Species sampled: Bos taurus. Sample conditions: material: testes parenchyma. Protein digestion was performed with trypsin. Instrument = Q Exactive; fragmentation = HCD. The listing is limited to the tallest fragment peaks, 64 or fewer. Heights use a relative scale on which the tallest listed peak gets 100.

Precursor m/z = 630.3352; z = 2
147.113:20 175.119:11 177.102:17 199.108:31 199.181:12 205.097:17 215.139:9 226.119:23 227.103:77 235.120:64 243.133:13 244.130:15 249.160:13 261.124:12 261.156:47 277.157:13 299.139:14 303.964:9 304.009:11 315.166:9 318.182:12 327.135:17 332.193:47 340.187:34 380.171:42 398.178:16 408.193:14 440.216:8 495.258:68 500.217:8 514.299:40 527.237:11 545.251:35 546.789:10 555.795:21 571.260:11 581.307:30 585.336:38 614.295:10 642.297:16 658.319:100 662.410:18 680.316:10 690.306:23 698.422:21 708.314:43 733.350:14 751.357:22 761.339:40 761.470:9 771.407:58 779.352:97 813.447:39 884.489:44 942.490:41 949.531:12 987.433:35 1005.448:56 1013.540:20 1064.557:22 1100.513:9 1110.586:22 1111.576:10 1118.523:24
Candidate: GFLEDLAPLER
Estimated probability: 90%
Also possible: none
Modifications: none
Calculated mass: 1258.6558 Da
Matched intensity: 14%
Bond coverage: 7 of 10
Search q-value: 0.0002
Protein match: Nuclear pore complex protein Nup98-Nup96 (NUP98, E1BCV4)
Residues: 1651-1661
Measured neutral mass: 1258.656 Da
Order taken from the database: G1-F2, P8-E10
Assigned peaks:
175.119  y1
514.299  y4
585.336  y5
698.422  y6
813.447  y7
942.490  y8
205.097  b2
318.182  b3
177.102  a2
Looks chimeric with: HPYFYAPELLYYANK, 3+, precursor 630.31. Ions: y1 147.113, b2 235.120, y2 261.156, y3 332.193, y4 495.258, b4 545.251, y5 658.319, b5 708.314, y6 771.407, b6 779.352, y7 884.489, b8 1005.448, y9 1110.586